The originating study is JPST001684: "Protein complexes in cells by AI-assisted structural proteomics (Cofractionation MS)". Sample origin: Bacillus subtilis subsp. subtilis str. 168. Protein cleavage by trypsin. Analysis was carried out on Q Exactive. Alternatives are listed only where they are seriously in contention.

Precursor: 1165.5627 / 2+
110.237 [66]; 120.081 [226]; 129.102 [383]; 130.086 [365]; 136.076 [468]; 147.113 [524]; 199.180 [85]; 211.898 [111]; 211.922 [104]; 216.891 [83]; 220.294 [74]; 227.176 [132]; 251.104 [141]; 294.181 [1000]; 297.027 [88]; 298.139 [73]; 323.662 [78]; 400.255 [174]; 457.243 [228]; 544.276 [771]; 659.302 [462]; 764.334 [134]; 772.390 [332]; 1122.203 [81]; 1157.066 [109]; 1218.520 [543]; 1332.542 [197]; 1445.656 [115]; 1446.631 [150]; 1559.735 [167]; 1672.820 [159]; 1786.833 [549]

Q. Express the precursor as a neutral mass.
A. Multiplying (m/z − 1.00728) by 2 gives a neutral mass of 2329.111 Da.

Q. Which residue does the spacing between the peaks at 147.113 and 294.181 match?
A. Delta = 147.068; match: phenylalanine (F) (residue mass 147.068).

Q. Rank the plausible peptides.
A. {"EAYDREPELDNLLLDSYFK": 0.99}

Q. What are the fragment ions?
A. 120.081 is immonium F | 129.102 is y1-H2O | 130.086 is y1-NH3 | 136.076 is immonium Y | 147.113 is y1 | 199.180 is LL-CO internal | 227.176 is LL internal | 251.104 is SY internal | 294.181 is y2 | 457.243 is y3 | 544.276 is y4 | 659.302 is y5 | 772.390 is y6 | 1157.066 is precursor-NH3 2+ | 1218.520 is b10 | 1445.656 is b12 | 1786.833 is b15

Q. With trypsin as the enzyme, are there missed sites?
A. 1 left uncut: after R5.

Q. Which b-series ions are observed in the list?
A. b10, b12 and b15.

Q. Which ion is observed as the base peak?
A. For m/z 294.181, the assignment is y2: the last 2 residues (FK), charge 1+.

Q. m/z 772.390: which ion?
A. You are looking at y6 at m/z 772.390, which corresponds to the last 6 residues (LDSYFK), charge 1+.